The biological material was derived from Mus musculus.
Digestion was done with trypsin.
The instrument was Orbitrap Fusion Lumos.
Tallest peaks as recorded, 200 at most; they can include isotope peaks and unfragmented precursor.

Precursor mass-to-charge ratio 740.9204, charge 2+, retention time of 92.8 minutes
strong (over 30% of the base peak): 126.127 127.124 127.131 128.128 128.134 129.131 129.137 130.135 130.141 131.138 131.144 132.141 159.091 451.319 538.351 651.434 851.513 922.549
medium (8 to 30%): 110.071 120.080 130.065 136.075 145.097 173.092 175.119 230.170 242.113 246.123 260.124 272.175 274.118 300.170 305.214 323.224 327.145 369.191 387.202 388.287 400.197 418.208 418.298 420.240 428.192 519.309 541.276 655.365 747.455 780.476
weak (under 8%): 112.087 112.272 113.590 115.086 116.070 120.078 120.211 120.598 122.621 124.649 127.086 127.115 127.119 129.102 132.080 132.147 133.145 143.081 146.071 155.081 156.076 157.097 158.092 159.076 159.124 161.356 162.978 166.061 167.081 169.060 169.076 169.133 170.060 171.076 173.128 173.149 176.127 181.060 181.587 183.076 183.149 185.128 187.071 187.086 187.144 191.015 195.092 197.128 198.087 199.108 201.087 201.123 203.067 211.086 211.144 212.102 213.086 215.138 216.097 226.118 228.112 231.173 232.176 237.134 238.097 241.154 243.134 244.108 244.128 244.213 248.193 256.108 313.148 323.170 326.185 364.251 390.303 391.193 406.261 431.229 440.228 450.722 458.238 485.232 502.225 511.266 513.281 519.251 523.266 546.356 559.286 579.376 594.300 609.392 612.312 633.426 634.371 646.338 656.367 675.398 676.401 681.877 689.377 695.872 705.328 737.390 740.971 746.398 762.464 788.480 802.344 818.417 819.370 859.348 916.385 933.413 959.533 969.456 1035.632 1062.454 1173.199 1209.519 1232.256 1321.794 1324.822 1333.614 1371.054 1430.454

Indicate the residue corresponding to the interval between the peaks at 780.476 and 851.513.
Between the peaks lies a gap of 71.037, matching alanine (A), for which the residue mass is 71.037.

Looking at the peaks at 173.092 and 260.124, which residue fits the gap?
Measured gap 87.032 versus residue mass 87.032: a match to serine (S).

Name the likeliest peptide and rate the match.
1. TASWLAAELSK[TMTpro] (confidence 99%)

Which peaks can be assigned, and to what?
126.127 [reporter ion], 127.131 [reporter ion], 127.124 [reporter ion], 130.141 [reporter ion], 130.135 [reporter ion], 128.128 [reporter ion], 128.134 [reporter ion], 131.138 [reporter ion], 129.131 [reporter ion], 129.137 [reporter ion], 131.144 [reporter ion], 132.141 [reporter ion], 538.351 [y2], 451.319 [y1], 159.091 [immonium W], 651.434 [y3], 922.549 [y6], 851.513 [y5], 305.214 [tag ion], 780.476 [y4], 173.092 [b2], 428.192 [b4-H2O], 260.124 [b3], 242.113 [b3-H2O], 541.276 [b5-H2O], 387.202 [internal-SWL], 145.097 [a2], 369.191 [internal-SWL-H2O], 1035.632 [y7], 762.464 [y4-H2O], 612.312 [b6-H2O], 458.238 [internal-ASWL], 559.286 [b5], 133.145 [reporter ion], 681.877 [y10-NH3²⁺], 155.081 [b2-H2O], 633.426 [y3-H2O], 132.147 [reporter ion], 127.119 [reporter ion]

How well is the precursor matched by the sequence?
Compared with the calculated m/z (740.9202), the error amounts to +0.3 ppm.

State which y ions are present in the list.
y1, y2, y3, y4, y5, y6 and y7.